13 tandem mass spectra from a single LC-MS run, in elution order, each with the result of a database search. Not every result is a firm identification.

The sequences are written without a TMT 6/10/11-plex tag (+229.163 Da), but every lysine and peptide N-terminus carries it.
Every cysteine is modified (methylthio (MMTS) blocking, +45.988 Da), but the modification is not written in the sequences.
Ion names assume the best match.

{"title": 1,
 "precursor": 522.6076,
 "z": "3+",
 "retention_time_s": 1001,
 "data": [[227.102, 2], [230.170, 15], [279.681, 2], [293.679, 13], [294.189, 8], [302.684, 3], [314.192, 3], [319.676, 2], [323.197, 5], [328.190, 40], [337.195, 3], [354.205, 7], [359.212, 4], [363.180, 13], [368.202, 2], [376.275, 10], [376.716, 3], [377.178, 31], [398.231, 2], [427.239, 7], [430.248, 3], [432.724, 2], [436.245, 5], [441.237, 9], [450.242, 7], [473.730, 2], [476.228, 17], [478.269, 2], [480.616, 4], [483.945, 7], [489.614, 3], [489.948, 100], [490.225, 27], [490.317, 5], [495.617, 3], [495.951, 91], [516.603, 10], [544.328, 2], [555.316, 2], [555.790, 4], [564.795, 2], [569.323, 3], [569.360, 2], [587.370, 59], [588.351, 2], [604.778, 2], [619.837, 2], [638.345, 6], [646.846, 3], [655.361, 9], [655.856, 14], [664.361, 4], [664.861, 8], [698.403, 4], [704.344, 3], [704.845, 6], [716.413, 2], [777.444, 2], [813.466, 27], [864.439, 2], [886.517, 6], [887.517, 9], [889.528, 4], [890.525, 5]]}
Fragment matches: no assignments
Sequence: no confident match

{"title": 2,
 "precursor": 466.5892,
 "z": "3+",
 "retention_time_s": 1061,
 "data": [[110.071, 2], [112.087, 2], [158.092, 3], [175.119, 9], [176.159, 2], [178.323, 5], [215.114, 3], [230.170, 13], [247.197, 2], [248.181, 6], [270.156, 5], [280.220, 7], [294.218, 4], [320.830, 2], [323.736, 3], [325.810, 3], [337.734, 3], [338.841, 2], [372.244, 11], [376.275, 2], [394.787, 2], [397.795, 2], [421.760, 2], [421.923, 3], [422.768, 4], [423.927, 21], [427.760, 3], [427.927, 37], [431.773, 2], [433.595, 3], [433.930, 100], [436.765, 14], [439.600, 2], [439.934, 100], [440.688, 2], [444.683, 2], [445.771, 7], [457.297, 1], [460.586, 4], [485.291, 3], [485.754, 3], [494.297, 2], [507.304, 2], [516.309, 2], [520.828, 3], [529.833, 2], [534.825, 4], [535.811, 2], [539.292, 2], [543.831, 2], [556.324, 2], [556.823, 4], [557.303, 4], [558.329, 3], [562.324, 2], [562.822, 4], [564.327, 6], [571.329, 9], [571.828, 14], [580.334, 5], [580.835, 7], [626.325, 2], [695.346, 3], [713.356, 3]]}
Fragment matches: 175.119 y1 | 557.303 y5 | 294.218 b1++ | 337.734 b2++ | 485.754 b4++ | 158.092 y1-NH3 | 215.114 y2-NH3 | 539.292 y5-H2O | 626.325 y6-H3PO4 | 713.356 y7-H3PO4 | 372.244 b3-H3PO4++ | 436.765 b4-H3PO4++ | 485.291 b5-H3PO4++ | 534.825 b6-H3PO4++ | 433.930 precursor-H3PO4+++ | 460.586 precursor-H2O+++ | 112.087 imm(R-NH3) | 230.170 cleaved tag
Sequence: KSS[+79.9663]EPVGR
Confidence: 90%
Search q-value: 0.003

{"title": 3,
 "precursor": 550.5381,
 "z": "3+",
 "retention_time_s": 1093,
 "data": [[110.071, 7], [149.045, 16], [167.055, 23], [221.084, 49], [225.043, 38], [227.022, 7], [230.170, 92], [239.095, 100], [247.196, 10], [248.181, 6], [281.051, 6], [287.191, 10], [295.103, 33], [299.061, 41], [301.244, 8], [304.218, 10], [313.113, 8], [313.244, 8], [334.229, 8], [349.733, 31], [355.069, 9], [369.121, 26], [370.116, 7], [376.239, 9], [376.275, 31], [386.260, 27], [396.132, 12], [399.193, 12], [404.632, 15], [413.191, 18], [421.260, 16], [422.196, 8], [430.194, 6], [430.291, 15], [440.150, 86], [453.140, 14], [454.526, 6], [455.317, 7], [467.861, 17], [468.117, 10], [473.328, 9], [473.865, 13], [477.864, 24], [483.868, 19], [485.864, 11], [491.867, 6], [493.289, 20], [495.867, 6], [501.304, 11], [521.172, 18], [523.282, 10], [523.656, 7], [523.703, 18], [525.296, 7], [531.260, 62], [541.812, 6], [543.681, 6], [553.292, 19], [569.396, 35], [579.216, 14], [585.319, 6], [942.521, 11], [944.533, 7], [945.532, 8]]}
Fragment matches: no assignments
Sequence: unknown

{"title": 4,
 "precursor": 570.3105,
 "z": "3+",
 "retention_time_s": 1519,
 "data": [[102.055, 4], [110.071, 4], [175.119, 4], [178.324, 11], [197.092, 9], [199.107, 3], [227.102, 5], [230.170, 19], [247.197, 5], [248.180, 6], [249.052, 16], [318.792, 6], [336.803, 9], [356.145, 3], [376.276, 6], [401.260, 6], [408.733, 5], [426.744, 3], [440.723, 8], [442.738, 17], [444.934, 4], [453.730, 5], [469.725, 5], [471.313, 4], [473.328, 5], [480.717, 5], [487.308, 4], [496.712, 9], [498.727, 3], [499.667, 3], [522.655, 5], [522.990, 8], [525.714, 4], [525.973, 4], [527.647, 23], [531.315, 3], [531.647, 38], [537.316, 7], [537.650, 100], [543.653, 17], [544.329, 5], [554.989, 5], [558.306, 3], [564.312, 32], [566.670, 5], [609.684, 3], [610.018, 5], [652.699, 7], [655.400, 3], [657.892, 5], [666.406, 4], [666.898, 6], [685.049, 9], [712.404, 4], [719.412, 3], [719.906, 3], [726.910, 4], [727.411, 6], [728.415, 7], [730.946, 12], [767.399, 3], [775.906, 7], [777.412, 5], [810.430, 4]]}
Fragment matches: no assignments
Sequence: unknown

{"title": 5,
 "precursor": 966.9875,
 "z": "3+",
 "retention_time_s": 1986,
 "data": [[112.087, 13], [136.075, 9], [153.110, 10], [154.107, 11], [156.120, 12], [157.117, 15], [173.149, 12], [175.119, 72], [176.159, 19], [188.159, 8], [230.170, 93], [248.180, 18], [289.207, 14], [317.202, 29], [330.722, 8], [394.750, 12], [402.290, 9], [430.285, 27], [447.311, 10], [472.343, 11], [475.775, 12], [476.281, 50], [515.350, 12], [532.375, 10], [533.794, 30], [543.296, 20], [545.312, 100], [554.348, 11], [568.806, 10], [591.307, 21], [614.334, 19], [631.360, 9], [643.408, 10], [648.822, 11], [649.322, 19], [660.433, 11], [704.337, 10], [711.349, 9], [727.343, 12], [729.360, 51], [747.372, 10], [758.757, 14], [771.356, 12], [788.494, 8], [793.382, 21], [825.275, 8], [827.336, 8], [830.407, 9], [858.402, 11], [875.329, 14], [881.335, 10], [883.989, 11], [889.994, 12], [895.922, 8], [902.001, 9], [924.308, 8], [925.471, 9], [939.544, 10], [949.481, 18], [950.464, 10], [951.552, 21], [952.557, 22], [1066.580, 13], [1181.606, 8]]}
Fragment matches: no assignments
Sequence: no peptide assigned

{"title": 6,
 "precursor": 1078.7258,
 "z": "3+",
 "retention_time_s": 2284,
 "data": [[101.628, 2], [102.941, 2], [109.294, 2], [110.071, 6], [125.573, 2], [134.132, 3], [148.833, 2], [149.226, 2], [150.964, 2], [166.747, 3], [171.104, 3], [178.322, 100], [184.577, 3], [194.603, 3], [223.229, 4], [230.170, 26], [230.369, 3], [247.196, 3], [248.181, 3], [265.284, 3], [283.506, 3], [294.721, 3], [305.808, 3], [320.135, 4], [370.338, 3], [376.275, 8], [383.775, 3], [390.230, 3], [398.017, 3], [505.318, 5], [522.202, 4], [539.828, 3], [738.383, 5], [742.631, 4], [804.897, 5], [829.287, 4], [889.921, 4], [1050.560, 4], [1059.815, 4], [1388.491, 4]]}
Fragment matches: no assignments
Sequence: no reliable match

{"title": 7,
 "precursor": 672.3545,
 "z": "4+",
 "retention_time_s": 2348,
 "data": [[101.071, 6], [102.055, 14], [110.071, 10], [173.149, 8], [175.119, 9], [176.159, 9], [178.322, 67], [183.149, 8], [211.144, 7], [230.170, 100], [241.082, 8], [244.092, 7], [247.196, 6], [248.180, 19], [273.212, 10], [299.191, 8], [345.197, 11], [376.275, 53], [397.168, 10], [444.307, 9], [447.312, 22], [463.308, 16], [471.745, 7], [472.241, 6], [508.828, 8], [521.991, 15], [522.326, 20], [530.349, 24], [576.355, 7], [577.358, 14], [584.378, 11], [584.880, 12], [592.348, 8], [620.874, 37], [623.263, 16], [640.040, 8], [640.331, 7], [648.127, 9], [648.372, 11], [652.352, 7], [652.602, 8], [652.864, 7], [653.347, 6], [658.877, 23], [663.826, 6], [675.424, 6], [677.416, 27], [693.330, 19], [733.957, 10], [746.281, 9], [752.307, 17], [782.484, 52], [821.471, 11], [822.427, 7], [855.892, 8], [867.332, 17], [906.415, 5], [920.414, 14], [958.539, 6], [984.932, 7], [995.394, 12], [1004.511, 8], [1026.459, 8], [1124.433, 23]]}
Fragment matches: 376.275 y1 | 530.349 y3 | 444.307 y4++ | 397.168 b1 | 623.263 b3 | 752.307 b4 | 867.332 b5 | 995.394 b6 | 1124.433 b7 | 1026.459 b7-H3PO4 | 101.071 imm(Q) | 102.055 imm(E) | 110.071 imm(H) | 230.170 cleaved tag
Sequence: S[+79.9663]PEEDQEPIISHQKPGK
Confidence: 90%
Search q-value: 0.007

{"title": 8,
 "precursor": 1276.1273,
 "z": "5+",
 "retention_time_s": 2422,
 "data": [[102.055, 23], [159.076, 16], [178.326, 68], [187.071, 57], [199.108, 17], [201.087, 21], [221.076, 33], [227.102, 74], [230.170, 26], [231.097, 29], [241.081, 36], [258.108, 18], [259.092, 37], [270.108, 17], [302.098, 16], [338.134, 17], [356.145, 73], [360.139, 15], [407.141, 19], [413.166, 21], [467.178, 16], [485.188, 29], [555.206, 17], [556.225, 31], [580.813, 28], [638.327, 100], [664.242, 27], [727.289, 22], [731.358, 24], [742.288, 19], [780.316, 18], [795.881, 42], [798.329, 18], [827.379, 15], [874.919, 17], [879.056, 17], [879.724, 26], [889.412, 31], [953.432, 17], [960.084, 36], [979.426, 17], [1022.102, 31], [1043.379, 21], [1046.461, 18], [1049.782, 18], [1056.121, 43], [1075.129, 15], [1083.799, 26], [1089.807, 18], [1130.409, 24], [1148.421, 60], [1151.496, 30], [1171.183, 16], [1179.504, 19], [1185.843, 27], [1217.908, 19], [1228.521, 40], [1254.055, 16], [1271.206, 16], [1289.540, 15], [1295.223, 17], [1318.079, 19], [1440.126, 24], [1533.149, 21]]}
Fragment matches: no assignments
Sequence: no peptide assigned

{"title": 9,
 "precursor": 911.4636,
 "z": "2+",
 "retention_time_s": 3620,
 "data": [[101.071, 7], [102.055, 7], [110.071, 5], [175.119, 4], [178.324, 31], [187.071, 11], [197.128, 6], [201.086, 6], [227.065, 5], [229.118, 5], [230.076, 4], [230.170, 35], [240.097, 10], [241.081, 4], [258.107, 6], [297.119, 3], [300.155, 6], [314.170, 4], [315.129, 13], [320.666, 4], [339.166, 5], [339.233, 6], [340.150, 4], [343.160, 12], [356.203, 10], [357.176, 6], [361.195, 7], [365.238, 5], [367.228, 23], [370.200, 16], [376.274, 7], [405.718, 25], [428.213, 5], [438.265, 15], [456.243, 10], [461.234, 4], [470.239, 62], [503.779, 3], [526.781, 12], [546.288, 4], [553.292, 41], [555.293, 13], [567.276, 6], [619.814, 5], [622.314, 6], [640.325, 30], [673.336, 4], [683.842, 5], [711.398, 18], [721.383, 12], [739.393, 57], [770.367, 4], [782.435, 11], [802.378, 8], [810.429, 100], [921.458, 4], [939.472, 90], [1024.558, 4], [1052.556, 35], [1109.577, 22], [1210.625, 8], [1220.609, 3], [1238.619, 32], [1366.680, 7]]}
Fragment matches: no assignments
Sequence: not identified

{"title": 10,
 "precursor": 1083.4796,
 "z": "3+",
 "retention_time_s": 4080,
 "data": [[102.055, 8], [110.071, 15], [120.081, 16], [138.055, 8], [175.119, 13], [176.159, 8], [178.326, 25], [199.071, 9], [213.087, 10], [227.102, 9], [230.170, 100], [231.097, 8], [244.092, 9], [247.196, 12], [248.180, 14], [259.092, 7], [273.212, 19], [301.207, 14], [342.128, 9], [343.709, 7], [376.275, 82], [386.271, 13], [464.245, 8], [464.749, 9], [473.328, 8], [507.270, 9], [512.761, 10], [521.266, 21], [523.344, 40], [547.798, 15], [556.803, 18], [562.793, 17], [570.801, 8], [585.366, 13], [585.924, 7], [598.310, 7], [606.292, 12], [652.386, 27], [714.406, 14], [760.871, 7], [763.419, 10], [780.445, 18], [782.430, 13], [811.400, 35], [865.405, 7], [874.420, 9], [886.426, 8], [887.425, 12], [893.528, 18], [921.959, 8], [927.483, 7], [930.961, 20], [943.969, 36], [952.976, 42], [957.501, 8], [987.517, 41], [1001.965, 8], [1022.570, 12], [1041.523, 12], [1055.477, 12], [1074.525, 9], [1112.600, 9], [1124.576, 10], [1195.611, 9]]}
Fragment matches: no assignments
Sequence: unknown

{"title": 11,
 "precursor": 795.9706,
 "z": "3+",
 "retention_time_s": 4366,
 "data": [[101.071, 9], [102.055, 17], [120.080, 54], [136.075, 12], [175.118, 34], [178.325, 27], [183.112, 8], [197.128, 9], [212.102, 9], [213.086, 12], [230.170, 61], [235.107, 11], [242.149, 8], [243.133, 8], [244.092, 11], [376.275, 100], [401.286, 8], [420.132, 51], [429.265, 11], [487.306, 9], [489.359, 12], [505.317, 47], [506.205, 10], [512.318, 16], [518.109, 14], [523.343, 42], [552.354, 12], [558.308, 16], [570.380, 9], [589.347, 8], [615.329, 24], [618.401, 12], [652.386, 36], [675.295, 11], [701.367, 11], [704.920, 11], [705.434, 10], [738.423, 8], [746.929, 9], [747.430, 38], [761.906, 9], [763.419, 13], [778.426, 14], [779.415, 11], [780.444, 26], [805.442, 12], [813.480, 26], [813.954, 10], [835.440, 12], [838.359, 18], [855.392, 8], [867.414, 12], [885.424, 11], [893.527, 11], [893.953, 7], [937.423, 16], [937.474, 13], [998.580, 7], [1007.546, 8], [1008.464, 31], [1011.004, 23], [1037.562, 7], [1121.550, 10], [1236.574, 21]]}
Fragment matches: no assignments
Sequence: none found

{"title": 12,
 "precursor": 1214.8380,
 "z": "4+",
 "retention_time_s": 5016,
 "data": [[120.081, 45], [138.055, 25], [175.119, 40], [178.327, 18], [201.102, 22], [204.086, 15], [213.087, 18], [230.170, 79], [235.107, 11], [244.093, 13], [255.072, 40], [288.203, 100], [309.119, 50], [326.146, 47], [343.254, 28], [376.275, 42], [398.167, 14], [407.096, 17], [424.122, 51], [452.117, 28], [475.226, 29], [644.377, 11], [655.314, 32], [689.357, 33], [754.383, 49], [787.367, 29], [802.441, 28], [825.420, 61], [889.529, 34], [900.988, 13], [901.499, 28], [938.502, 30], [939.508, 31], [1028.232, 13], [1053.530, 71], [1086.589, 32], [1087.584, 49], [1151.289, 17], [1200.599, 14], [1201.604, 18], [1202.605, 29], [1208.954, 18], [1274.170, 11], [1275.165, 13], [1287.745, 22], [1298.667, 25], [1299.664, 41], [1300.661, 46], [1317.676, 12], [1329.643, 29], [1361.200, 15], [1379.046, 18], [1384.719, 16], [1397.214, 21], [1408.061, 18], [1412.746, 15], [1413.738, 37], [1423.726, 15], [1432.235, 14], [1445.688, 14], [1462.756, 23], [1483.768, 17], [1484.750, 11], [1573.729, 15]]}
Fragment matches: no assignments
Sequence: none found

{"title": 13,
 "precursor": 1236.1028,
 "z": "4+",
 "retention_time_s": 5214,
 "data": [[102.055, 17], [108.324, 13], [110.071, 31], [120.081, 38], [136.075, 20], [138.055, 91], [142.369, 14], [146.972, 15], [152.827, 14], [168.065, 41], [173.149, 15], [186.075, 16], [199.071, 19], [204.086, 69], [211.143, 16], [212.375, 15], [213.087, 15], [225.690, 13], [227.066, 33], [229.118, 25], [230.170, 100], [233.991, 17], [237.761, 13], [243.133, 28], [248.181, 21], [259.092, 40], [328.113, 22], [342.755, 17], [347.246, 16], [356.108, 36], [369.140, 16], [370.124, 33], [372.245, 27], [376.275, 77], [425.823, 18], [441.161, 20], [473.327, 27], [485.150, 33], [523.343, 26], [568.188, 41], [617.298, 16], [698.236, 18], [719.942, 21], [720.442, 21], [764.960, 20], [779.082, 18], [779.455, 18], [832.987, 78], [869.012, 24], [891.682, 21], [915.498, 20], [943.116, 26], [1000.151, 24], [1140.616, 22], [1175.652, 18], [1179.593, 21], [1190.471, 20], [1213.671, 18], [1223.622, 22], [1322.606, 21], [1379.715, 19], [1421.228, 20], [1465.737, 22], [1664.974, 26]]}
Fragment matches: no assignments
Sequence: none found

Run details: The sample originates from Mus musculus. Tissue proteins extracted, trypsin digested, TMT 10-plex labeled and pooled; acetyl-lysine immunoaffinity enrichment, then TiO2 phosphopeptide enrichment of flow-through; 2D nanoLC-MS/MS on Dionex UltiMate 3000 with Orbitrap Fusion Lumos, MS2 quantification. Conditions of this sample: strain: C57BL/6J; material: quadriceps muscle; extract: TiO2 phosphopeptide enrichment (acetyl-lysine flow-through); sex: female; mixed groups: young, aged, aged + Corylin, pooled reference. The peptides come from proteins digested with trypsin. Instrument of acquisition: Orbitrap Fusion Lumos.